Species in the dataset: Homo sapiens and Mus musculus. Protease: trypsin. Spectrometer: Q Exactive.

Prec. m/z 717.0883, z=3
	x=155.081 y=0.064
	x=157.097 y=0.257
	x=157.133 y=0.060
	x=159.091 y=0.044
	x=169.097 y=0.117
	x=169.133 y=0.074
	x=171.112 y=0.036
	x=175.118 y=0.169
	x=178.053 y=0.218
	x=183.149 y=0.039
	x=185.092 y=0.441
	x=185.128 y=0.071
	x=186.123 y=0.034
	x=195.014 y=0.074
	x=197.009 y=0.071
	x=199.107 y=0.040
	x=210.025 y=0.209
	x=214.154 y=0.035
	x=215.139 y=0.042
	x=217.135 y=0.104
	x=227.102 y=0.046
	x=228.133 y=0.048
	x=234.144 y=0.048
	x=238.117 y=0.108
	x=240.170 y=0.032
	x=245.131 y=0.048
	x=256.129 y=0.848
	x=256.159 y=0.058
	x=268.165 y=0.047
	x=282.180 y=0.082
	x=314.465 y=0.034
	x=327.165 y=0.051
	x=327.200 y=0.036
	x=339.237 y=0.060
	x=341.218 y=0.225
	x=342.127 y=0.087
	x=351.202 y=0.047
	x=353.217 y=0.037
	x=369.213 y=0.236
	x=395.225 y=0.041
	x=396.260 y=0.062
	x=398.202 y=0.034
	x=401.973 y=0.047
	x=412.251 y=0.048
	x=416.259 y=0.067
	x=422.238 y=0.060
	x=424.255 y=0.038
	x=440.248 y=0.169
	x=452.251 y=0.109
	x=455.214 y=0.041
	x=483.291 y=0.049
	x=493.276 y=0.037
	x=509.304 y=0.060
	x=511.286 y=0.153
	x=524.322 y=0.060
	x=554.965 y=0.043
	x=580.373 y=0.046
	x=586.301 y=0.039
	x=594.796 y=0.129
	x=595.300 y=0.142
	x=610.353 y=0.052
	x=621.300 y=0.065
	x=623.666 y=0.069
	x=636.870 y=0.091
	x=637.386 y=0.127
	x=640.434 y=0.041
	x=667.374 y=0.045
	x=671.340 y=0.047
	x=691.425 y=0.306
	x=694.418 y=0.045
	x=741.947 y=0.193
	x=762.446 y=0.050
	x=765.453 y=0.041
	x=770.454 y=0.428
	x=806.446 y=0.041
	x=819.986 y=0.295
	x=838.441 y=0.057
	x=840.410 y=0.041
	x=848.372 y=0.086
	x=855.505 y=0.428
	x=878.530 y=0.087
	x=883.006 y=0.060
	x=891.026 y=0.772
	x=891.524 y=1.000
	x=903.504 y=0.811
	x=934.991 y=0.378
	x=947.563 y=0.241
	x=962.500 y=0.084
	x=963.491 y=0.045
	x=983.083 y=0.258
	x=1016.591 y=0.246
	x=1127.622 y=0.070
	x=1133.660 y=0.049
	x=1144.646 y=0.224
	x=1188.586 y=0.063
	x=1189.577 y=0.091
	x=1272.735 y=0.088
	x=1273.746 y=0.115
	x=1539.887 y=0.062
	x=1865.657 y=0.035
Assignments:
175.12: y1 +R
416.26: y3 +QI
691.43: y5 +FK
806.45: y6 +D
903.50: y7 +P
452.25: y7 2+
1016.59: y8 +L
1144.65: y9 +Q
1272.74: y10 +K
636.87: y10 2+
741.95: y12 2+ +PI
1539.89: y13 +G
770.45: y13 2+
819.99: y14 2+ +V
855.51: y15 2+ +A
891.03: y16 2+ +A
947.56: y17 2+ +I
983.08: y18 2+ +A
185.09: b2 +SP
256.13: b3 +A
369.21: b4 +I
440.25: b5 +A
511.29: b6 +A
610.35: b7 +V
667.37: b8 +G
1133.66: b12
1127.62: y9-NH3
238.12: b3-H2O
351.20: b4-H2O
422.24: b5-H2O
493.28: b6-H2O
157.10: a2
228.13: a3
341.22: a4
412.25: a5
483.29: a6
155.08: internal GP
157.13: internal AI-CO
169.10: internal PA
171.11: internal AV
185.13: internal AI
268.17: internal GPI
282.18: internal PAI
327.20: internal AIAA
339.24: internal PIK
353.22: internal PAIA
396.26: internal GPIK
424.26: internal PAIAA
891.52: y16 2+ M+1
1273.75: y10 M+1
Leading candidate: SPAIAAVGPIKQLPDFKQIR
Reliability: 99%
PTMs: none
Molecular formula: C99H165N27O26
Monoisotopic mass: 2148.2419 Da
Precursor error: +0.5 ppm
Cleavages seen: 15 of 19
Organism: Homo sapiens
Neutral mass: 2148.243 Da
Order taken from the database: S1-P2, P9-I10, F16-K17, Q18-I19